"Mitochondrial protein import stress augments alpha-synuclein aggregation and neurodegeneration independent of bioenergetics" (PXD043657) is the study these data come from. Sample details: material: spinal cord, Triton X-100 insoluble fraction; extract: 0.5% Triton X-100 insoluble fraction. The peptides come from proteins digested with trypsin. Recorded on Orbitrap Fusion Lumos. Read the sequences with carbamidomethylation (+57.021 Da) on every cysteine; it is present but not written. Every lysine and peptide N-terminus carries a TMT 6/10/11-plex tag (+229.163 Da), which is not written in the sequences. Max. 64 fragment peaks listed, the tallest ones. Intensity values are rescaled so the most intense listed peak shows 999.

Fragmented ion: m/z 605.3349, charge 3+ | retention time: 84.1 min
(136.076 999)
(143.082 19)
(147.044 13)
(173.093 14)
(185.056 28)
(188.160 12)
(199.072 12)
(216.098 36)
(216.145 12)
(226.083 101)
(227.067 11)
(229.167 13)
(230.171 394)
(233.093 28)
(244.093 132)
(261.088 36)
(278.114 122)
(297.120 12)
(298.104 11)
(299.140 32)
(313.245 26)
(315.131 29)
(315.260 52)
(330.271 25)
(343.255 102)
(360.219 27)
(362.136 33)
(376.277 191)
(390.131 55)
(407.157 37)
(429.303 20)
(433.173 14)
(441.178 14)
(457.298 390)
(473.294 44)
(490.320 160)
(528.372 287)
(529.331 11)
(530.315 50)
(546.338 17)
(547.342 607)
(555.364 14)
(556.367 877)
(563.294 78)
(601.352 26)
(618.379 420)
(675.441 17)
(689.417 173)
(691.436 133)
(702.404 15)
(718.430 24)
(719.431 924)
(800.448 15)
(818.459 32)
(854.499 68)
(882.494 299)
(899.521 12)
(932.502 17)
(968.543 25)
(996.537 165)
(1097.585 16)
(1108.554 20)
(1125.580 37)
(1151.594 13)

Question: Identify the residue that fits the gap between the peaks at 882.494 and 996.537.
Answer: For a gap of 114.043, the match is asparagine (N), with residue mass 114.043.

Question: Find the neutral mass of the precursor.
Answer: 1812.983 Da. Working: subtract the proton mass 1.00728 from the m/z, then multiply by 3.

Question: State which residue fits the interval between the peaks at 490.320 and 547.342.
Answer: Taking the difference yields 57.022, in agreement with glycine (G), residue mass 57.021.

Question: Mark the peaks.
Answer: {"376.277": "y_1", "490.320": "y_2", "547.342": "y_3", "618.379": "y_4", "689.417": "y_5", "818.459": "y_6", "932.502": "y_7", "343.255": "b_1", "457.298": "b_2", "556.367": "b_3", "719.431": "b_4", "882.494": "b_5", "996.537": "b_6", "1125.580": "b_7", "473.294": "y_2-NH3", "529.331": "y_3-H2O", "530.315": "y_3-NH3", "601.352": "y_4-NH3", "800.448": "y_6-H2O", "702.404": "b_4-NH3", "1108.554": "b_7-NH3", "315.260": "a_1", "429.303": "a_2", "528.372": "a_3", "691.436": "a_4", "854.499": "a_5", "968.543": "a_6", "1097.585": "a_7", "143.082": "int(AA)", "216.098": "int(NE-CO)", "226.083": "int(NE-H2O)", "244.093": "int(NE)", "278.114": "int(YN)", "297.120": "int(NEA-H2O)", "315.131": "int(NEA)", "407.157": "int(YNE)", "441.178": "int(YYN)", "136.076": "immonium Y", "230.171": "intact tag"}

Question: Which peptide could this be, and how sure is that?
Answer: INVYYNEAAGNK, 0.99

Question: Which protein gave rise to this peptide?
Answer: Tubulin beta-2A chain (Tubb2a, Q7TMM9), residues 47 to 58.

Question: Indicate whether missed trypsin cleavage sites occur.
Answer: Count: 0.

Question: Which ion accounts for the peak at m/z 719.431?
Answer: Ion: b_4. m/z: 719.431. Corresponds to the first 4 residues (INVY), charge 1+.

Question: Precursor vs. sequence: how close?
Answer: Calculated m/z 605.3331 implies an error of +2.9 ppm.